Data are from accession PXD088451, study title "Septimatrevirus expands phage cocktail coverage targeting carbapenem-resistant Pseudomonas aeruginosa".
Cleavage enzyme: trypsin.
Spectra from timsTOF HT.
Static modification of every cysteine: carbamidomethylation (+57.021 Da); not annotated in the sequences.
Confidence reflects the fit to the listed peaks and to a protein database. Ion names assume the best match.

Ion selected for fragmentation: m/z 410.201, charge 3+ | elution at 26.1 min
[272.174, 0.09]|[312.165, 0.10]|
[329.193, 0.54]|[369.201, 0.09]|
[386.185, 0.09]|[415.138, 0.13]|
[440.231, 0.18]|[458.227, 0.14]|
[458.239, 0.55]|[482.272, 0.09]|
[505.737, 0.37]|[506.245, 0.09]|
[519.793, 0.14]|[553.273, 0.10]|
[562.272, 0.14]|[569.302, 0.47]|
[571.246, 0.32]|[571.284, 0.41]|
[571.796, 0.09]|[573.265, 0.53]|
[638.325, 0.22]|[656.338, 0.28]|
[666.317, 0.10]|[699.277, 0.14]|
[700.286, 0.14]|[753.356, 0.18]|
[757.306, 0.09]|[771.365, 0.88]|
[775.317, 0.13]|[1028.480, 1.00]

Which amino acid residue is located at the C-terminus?
Arginine [R].

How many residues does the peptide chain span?
Length: 11 residues.

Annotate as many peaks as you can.
y2 = 272.174, y3-NH3 = 312.165, y3 = 329.193, b7++ = 386.185, y4-H2O = 440.231, y4 = 458.239, internal LRPD = 482.272, y9-H2O++ = 505.737, y10-H2O++ = 562.272, b5 = 569.302, y10++ = 571.284, y5 = 573.265, b6-H2O = 638.325, b6 = 656.338, b7-H2O = 753.356, y7-H2O = 757.306, b7 = 771.365, y7 = 775.317, y9 = 1028.480

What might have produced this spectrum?
SLRPDSDEGPR [confident]

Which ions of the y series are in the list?
y2, y3, y4, y5, y7, y9 and y10.

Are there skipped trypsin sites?
No, none.